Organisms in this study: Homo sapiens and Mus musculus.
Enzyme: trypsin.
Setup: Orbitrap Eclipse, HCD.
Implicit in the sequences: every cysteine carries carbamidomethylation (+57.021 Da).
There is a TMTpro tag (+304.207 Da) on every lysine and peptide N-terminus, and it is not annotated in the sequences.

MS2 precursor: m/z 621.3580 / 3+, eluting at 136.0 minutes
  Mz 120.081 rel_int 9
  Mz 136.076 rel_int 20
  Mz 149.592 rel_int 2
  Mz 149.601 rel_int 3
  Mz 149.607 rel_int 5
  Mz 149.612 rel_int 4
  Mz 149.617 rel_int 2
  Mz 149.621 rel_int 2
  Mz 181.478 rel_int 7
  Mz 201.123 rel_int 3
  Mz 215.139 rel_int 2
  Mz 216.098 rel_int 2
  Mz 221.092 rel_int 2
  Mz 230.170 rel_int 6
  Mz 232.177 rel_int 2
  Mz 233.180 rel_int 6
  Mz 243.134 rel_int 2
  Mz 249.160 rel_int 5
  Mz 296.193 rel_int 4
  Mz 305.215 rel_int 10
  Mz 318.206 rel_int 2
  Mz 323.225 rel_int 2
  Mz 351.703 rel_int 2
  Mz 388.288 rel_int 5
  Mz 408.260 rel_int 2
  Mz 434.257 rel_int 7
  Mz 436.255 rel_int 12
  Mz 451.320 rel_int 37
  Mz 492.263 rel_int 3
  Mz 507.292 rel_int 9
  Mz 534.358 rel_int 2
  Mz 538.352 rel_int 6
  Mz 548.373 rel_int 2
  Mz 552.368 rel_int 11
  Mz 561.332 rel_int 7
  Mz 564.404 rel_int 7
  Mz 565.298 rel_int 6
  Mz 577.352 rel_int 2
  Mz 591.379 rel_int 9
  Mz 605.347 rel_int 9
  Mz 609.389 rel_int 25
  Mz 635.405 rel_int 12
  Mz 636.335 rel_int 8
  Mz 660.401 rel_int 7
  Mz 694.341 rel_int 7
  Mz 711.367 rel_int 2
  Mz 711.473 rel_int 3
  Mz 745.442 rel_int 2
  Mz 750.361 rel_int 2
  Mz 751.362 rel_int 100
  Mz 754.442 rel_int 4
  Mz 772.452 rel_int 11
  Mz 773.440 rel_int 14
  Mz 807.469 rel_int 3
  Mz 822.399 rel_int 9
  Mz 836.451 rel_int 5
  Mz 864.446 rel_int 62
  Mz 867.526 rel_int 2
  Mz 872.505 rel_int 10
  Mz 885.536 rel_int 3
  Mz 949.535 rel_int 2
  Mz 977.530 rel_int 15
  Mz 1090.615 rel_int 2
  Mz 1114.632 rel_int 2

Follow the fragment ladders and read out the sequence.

Precursor m/z 621.3580, charge 3+, neutral mass 1861.052 Da.

y ladder as read from the C-terminus, with water plus a proton (19.018) as the base:
y1 451.320: +432.302 = K(+304.21)
y2 552.368: +101.048 = T
y3 609.389: +57.021 = G
y4 772.452: +163.063 = Y
y5 885.536: +113.084 = L/I
Whole peptide (MH+) minus the last y ion: 976.52 = a stretch of undetermined residues

Start at 1.007 (a proton) and follow the b series from the N-terminus:
b1 436.255: +435.248 = M with the terminal +304.21
b2 507.292: +71.037 = A
b3 636.335: +129.043 = E
b4 751.362: +115.027 = D
b5 864.446: +113.084 = L/I
b6 977.530: +113.084 = L/I
b7 1090.615: +113.085 = L/I

Peptide: MAEDLILYGTK | calculated mass: 1861.052 Da. The steps do not tell L from I, so the letters chosen there are not shown by the ladders.

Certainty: 99%
Peak identities: 136.076 imm Y | 221.092 internal YG | 296.193 y3-18^2+ | 305.215 cleaved tag | 408.260 a1 | 436.255 b1 | 451.320 y1 | 507.292 b2 | 534.358 y2-18 | 552.368 y2 | 591.379 y3-18 | 609.389 y3 | 636.335 b3 | 751.362 b4 | 754.442 y4-18 | 772.452 y4 | 836.451 a5 | 864.446 b5 | 867.526 y5-18 | 885.536 y5 | 949.535 a6 | 977.530 b6 | 1090.615 b7